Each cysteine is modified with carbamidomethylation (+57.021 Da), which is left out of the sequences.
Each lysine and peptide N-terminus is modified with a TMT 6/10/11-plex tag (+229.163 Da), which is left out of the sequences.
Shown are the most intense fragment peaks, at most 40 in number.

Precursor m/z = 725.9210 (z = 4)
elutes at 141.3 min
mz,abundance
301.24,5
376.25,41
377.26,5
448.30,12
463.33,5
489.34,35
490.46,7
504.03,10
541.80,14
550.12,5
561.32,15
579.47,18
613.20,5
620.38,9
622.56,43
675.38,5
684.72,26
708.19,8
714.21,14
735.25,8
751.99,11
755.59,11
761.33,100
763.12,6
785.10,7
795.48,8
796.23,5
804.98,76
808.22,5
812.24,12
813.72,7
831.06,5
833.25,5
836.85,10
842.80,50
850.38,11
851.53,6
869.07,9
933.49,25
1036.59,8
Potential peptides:
  LKYPIEHGIILEWDDMLK [99%]
PTMs: only the fixed ones
Chemical formula: C128[13C]12H221N26[15N]3O34S
Calculated monoisotopic mass: 2899.6490 Da
Precursor error: +2.0 ppm
Bonds covered: 8 of 17
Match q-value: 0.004
Protein match: Actin 2 (PAPYR_5869, A0ABQ8UGT6)
Species: Paratrimastix pyriformis
Matched peaks:
y1+: 376.25
y1+ M+1: 377.26
y2+: 489.34
y2+ M+1: 490.46
b9+++: 504.03
b10+++: 541.80
b11+++: 579.47
y3+: 620.38
b12+++: 622.56
b13+++: 684.72
b9++: 755.59
b15+++: 761.33
b16+++: 804.98
b10++: 812.24
b17+++: 842.80
y5+: 850.38
y5+ M+1: 851.53
b12++: 933.49
y6+: 1036.59

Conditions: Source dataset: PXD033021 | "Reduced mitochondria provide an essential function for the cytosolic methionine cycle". Species of origin: Paratrimastix pyriformis. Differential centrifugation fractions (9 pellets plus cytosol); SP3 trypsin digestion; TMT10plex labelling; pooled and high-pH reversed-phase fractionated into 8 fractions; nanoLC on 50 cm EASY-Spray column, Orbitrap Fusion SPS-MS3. Sample conditions: material: cells; tmt channels: differential centrifugation subcellular fractions (LOPIT). Protein digestion was performed with trypsin. The peptide ions were fragmented by CID; the mass spectrometer was Orbitrap Fusion. Low-resolution MS/MS; allow 0.5 m/z on fragment masses.